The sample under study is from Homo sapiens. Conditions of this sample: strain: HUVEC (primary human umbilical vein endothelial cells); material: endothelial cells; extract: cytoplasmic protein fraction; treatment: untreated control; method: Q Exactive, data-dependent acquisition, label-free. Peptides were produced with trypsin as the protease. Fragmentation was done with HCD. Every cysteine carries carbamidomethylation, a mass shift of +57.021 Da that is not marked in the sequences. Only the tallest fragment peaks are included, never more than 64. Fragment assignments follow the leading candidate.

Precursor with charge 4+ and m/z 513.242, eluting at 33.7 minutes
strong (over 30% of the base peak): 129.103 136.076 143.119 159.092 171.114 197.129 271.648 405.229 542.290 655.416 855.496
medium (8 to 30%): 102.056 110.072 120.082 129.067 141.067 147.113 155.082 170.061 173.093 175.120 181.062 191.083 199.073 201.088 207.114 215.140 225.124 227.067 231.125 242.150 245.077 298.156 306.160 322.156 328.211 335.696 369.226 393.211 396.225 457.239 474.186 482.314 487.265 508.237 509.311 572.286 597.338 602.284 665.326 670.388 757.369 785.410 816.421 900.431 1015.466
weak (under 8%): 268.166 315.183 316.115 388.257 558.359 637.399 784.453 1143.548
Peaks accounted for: [(175.120, "y(1)"), (306.160, "y(2)"), (405.229, "y(3)"), (542.290, "y(4)"), (271.648, "y(4)^2"), (670.388, "y(5)"), (335.696, "y(5)^2"), (785.410, "y(6)"), (393.211, "y(6)^2"), (900.431, "y(7)"), (1015.466, "y(8)"), (508.237, "y(8)^2"), (572.286, "y(9)^2"), (665.326, "y(10)^2"), (225.124, "b(2)-18"), (102.056, "a(1)"), (215.140, "a(2)"), (316.115, "int. EDA"), (474.186, "int. KDDD"), (110.072, "H immonium"), (136.076, "Y immonium"), (159.092, "W immonium")]
Top candidate: ELEDAYWKDDDKHVMR 0.99
Modified residues: none | Elemental formula: C89H132N24O30S | Calculated mass: 2048.9262 Da | Matched intensity: 38% | Protein: Coiled-coil domain-containing protein 124 (CCDC124, Q96CT7) | Location: 33-48 | Measured neutral mass: 2048.939 Da